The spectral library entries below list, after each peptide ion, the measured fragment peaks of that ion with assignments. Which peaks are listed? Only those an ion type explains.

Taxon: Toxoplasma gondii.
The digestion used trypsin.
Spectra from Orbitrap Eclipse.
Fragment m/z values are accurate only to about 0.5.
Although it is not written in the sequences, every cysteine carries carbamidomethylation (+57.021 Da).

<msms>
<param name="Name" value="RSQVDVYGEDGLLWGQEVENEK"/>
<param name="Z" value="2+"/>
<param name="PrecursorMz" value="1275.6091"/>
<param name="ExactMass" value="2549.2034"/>
<mz>129.1 147.1 159.1 244.1 276.2 372.2 390.3 391.2 443.3 471.4 501.3 519.3 520.3 569.3 586.4 587.4 600.4 618.4 619.4 657.4 685.4 686.4 729.4 747.4 748.5 810.2 820.5 848.6 849.6 858.5 905.5 915.6 932.5 1034.6 1035.6 1101.7 1118.7 1119.7 1132.6 1149.7 1150.6 1206.7 1207.7 1231.7 1232.8 1291.7 1319.7 1320.7 1401.8 1402.9 1432.8 1433.9 1590.9 1618.9 1619.9 1676.0 1804.1 1805.0 1866.1 1933.1</mz>
<abundance>9 10 15 13 14 18 51 11 10 14 27 40 9 12 100 24 10 38 10 6 25 12 10 20 13 9 16 29 13 8 14 11 51 27 18 8 34 22 12 91 52 18 11 16 11 21 37 27 20 14 57 42 24 26 28 10 7 7 6 8</abundance>
<ion>"a1 or y1-H2O" "y1" "imm W" "b2" "y2" "b3" "y3" "y3 isotope" "a4" "b4" "y4-H2O" "y4" "y4 isotope" "b5-NH3" "b5" "b5 isotope" "y5-H2O" "y5" "y5 isotope" "a6" "b6" "b6 isotope" "y6-H2O" "y6" "y6 isotope" "b14++" "a7" "b7" "b7 isotope" "y7-NH3" "b8" "y8-NH3" "y8" "b9" "b9 isotope" "y9-NH3" "y9" "y9 isotope" "b10-NH3" "b10" "b10 isotope" "b11" "b11 isotope" "y10" "y10 isotope" "a12" "b12" "b12 isotope" "y12" "y12 isotope" "b13" "b13 isotope" "a14" "b14" "b14 isotope" "b15" "b16" "b16 isotope" "y16" "b17"</ion>
</msms>
Assignment confidence: 0.99